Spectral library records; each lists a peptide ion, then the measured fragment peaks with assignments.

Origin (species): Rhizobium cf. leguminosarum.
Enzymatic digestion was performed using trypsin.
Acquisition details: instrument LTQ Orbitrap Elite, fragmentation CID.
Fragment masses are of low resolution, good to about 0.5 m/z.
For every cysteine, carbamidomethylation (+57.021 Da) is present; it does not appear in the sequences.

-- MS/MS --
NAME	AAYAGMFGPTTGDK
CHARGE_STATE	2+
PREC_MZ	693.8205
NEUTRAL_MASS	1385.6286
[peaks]
  305.99 (114) <b3>
  318.99 (55) <y3>
  348.99 (56)
  377.01 (130) <b4>
  420.09 (62) <y4>
  434.10 (65) <b5>
  449.19 (48)
  489.15 (93)
  494.05 (44)
  520.10 (56)
  536.24 (45)
  537.17 (95) <a6>
  543.11 (44)
  545.17 (325)
  545.66 (124)
  554.54 (53)
  555.09 (52)
  565.16 (341) <b6>
  566.12 (68) <b6 13C>
  569.85 (64)
  574.11 (55)
  588.24 (64)
  594.12 (49)
  594.78 (78)
  595.17 (72)
  602.72 (43)
  606.65 (72)
  607.21 (106)
  618.19 (432) <y6>
  619.14 (131) <y6 13C>
  622.75 (574) <y12^2+>
  623.17 (293)
  636.26 (82)
  638.22 (70)
  639.18 (61)
  641.19 (47)
  657.20 (58) <y7-H2O>
  667.25 (57)
  675.26 (999) <y7>
  676.14 (320) <y7 13C>
  684.59 (159) <parent-H2O^2+>
  685.18 (89)
  712.20 (348) <b7>
  713.27 (107) <b7 13C>
  729.27 (95)
  730.33 (98)
  731.26 (49)
  751.23 (74) <b8-H2O>
  769.22 (250) <b8>
  770.27 (64) <b8 13C>
  799.38 (45)
  822.29 (664) <y8>
  823.21 (267) <y8 13C>
  842.35 (45)
  843.39 (64)
  845.34 (45)
  953.37 (227) <y9>
  954.24 (57) <y9 13C>
  1010.38 (675) <y10>
  1011.39 (303) <y10 13C>
  1081.39 (209) <y11>
  1082.44 (94) <y11 13C>
  1089.46 (200)
  1090.47 (75)
Probability: 99%

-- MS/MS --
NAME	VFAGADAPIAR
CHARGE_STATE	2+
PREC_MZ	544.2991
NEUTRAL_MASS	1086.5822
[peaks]
  174.92 (56) <y1>
  218.97 (223)
  231.92 (43)
  247.00 (343) <b2>
  248.00 (46)
  287.94 (55)
  318.03 (145) <b3>
  347.09 (66) <a4>
  354.08 (46)
  375.04 (154) <b4>
  392.02 (320)
  398.10 (60)
  418.10 (107)
  421.15 (227) <y9^2+>
  425.10 (45)
  446.16 (360) <b5>
  447.08 (47) <b5 13C>
  450.66 (253)
  451.03 (137)
  453.15 (506)
  454.03 (91)
  456.19 (364) <y4>
  457.24 (65) <y4 13C>
  459.60 (105)
  471.10 (85)
  483.17 (96)
  494.61 (145) <y10^2+>
  495.16 (49)
  505.20 (379)
  508.27 (245)
  508.75 (249)
  509.17 (169)
  517.18 (95)
  518.11 (41)
  527.20 (329) <y5>
  528.36 (63) <y5 13C>
  534.71 (115)
  535.14 (203) <parent-H2O^2+>
  535.69 (80)
  561.18 (105) <b6>
  562.18 (47) <b6 13C>
  566.19 (161)
  584.28 (42)
  604.33 (223)
  605.36 (105)
  618.27 (522)
  632.27 (107) <b7>
  642.27 (449) <y6>
  643.27 (156) <y6 13C>
  679.28 (82)
  680.29 (46)
  697.29 (51)
  713.30 (127) <y7>
  714.35 (74) <y7 13C>
  717.34 (69)
  770.36 (573) <y8>
  771.37 (178) <y8 13C>
  790.36 (300)
  791.40 (99)
  792.18 (40)
  831.36 (57)
  841.39 (999) <y9>
  842.36 (371)
  918.45 (108)
Probability: 99%